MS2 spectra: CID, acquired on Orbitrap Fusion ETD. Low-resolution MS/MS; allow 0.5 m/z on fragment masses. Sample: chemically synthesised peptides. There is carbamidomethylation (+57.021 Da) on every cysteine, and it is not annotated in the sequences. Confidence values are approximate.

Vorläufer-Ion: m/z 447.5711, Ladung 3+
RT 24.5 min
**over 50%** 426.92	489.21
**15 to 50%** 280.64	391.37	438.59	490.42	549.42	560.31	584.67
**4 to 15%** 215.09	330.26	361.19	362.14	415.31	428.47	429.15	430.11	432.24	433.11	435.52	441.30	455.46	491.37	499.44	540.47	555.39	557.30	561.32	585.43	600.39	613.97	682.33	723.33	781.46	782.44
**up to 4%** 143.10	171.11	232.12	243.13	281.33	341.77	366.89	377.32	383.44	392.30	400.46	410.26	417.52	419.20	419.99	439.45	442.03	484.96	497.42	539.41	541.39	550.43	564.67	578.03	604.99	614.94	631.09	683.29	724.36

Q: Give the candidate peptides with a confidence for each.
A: RPLDEAVAGAEGR [99%]

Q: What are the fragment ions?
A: 426.92 b8²⁺, 489.21 y5, 391.37 b7²⁺, 560.31 y6, 280.64 y6²⁺, 781.46 b7, 432.24 y4, 455.46 b9²⁺, 682.33 b6, 361.19 y3, 561.32 y6+i, 782.44 b7+i, 330.26 y7²⁺, 215.09 y2-NH3, 433.11 y4+i, 232.12 y2, 683.29 b6+i

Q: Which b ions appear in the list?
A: b6, b7, b8 and b9.

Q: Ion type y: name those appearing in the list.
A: y2, y3, y4, y5, y6 and y7.

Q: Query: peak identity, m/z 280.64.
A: The identity of the m/z 280.64 peak is y6²⁺: the last 6 residues (AGAEGR), charge 2+.